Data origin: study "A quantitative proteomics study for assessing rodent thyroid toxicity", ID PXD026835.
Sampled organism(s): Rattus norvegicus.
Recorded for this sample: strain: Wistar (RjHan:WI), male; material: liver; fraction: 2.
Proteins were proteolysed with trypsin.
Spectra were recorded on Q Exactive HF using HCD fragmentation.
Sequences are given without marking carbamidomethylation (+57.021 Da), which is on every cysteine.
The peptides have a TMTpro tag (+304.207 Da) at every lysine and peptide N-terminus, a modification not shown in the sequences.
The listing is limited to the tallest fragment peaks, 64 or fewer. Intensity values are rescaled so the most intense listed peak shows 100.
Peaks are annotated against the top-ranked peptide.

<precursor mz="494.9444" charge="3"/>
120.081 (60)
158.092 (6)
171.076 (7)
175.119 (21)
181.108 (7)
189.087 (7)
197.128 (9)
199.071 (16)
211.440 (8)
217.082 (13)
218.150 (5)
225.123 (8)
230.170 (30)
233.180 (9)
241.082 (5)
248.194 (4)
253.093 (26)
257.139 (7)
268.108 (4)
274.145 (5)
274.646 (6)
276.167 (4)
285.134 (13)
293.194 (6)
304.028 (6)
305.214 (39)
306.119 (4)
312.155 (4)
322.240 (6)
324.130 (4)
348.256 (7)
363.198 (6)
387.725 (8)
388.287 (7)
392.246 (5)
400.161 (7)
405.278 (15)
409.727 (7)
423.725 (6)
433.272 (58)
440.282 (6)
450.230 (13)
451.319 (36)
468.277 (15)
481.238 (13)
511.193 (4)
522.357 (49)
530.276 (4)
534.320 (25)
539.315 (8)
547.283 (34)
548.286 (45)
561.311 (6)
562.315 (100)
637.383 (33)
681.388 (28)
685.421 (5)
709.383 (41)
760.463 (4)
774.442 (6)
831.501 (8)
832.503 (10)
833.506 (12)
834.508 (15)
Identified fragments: y1 +K = 451.319, y2 +A = 522.357, y3 +D = 637.383, y4 +H = 774.442, y4(2+) = 387.725, b1 +Q = 433.272, b2 +E = 562.315, b3 +F = 709.383, b4(2+) +H = 423.725, b5(2+) +D = 481.238, a1 = 405.278, a2 = 534.320, a3 = 681.388, int HD = 253.093, int FH-CO = 257.139, int FH = 285.134, int HDA = 324.130, int FHD = 400.161, imm(F) = 120.081, intact tag = 305.214
Possible identities: {"QEFHDAK": 0.99}
Calculated mass: 1481.8124 Da
Precursor mass error: -0.7 ppm
Measured neutral mass: 1481.811 Da